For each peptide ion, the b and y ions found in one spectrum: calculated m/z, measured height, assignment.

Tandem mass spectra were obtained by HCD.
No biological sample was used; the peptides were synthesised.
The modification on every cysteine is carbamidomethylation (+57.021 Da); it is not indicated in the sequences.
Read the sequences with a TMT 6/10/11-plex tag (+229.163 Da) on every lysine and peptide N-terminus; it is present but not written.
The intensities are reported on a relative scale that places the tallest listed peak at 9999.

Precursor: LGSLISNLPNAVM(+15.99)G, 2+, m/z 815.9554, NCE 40
914.55=9999 b7
600.39=8197 b4
713.48=5497 b5
223.07=4699 y2
1027.63=3899 b8
800.51=3798 b6
487.31=3701 b3
343.25=1600 b1
322.14=1000 y3
400.28=900 b2
604.28=500 y6
1238.73=300 b10
393.18=100 y4

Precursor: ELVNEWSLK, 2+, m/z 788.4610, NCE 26
571.37=9999 b3
1005.56=9901 y6
814.45=9701 b5
376.28=9301 y1
762.47=8900 y4
359.21=8598 b1
576.39=7499 y3
472.30=7402 b2
1104.63=5400 y7
1217.71=5000 y8
685.41=3999 b4
489.36=3899 y2
1000.53=3798 b6
1087.56=3601 b7
891.51=3200 y5
1200.65=2800 b8

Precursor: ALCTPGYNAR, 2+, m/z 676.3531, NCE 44
301.21=9999 b1
175.12=9398 y1
574.32=7402 b3
675.37=5898 b4
677.34=5698 y6
414.29=5200 b2
829.44=3999 b6
938.41=2099 y8
1051.50=1899 y9
246.16=1800 y2
778.38=1100 y7
360.20=900 y3
1106.55=900 b8
580.28=800 y5
992.51=700 b7

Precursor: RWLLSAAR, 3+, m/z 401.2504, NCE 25
404.23=9999 y4
514.32=5600 b7++
175.12=5200 y1
517.31=4899 y5
478.80=4799 b6++
317.19=2300 y3
193.64=2199 b1++
386.27=2199 b1
443.28=2199 b5++
630.39=1700 y6
399.76=1200 b4++
816.47=1200 y7
286.68=800 b2++
343.22=700 b3++
956.59=700 b6
246.16=600 y2
202.62=500 y4++
259.16=500 y5++

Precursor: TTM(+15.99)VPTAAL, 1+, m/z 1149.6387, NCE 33
579.30=9999 b3
678.37=9999 b4
432.27=2793 b2
472.28=2646 y5
947.51=2059 b7
331.22=1911 b1
1018.54=1617 b8
876.47=1177 b6
571.34=588 y6
775.42=294 b5

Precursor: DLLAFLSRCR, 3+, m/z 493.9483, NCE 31
642.40=9999 b4
571.37=5200 b3
568.32=5000 y9++
789.47=5000 b5
458.28=4699 b2
175.12=2600 y1
345.20=2099 b1
653.36=1700 b9++
573.35=1500 b8++
335.15=1300 y2
578.28=1200 y4
346.19=1100 y5++
419.72=1100 y6++
455.24=900 y7++
511.78=900 y8++
691.37=800 y5
289.65=600 y4++
902.55=500 b6
246.13=200 y3++
838.44=200 y6
909.47=200 y7

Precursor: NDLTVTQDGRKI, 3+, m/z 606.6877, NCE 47
459.24=9999 b2
351.74=4599 y4++
673.37=4299 b4
572.32=4199 b3
489.36=2400 y2
344.21=1999 b1
702.48=1200 y4
772.44=1200 b5
1046.62=700 y7
623.87=500 y9++
680.41=400 y10++
873.49=400 b6
1116.57=400 b8
1246.73=400 y9
665.35=300 b10++
817.51=300 y5
1145.68=300 y8
409.26=200 y5++
945.57=200 y6
132.10=100 y1